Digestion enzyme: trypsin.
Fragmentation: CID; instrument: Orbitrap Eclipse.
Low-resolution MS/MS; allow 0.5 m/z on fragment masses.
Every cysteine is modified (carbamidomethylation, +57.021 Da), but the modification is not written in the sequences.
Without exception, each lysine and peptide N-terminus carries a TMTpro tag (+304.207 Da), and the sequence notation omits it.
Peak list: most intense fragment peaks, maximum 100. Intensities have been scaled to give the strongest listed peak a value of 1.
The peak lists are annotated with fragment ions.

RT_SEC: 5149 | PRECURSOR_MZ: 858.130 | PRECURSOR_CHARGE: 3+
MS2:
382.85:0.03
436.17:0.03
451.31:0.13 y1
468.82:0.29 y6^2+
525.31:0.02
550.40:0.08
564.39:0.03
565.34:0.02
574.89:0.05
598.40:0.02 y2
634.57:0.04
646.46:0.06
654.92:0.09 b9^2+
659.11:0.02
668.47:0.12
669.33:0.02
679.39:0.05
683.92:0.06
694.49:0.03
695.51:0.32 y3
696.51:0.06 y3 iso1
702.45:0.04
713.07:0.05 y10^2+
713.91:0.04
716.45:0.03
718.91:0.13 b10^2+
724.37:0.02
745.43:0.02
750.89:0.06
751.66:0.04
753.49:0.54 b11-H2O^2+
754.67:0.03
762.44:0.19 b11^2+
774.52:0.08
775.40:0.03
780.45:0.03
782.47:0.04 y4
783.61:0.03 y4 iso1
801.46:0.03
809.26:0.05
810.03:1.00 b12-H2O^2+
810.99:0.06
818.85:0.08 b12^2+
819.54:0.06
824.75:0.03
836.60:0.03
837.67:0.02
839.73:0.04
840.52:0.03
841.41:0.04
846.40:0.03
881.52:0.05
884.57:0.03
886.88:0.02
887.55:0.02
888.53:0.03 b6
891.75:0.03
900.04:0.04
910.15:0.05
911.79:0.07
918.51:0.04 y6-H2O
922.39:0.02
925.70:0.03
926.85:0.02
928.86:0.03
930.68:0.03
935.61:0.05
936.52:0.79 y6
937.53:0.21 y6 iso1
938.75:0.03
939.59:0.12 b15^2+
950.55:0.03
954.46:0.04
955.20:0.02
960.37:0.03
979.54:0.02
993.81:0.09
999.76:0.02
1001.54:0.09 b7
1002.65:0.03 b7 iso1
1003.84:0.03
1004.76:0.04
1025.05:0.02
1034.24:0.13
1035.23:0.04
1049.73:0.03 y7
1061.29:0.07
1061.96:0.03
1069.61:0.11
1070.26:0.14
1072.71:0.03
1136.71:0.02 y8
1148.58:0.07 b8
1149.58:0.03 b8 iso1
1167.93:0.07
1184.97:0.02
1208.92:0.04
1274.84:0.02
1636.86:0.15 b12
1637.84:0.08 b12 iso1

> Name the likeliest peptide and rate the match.
1. ASPVNDIFCQSLPGSPFK | 0.99

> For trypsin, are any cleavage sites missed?
None present.